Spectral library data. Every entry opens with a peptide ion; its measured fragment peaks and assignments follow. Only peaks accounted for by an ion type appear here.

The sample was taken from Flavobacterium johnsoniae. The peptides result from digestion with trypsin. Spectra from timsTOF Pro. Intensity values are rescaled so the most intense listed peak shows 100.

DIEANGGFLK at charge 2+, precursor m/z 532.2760
```
242.189 ... 2 y2-H2O
260.194 ... 3 y2
340.148 ... 3 b3-H2O
376.163 ... 2 internal NGGF
407.267 ... 3 y3
521.308 ... 15 y5
635.354 ... 19 y6
640.265 ... 3 b7-NH3
706.389 ... 81 y7
817.431 ... 7 y8-H2O
835.434 ... 100 y8
```
Estimated confidence: very strong, 99%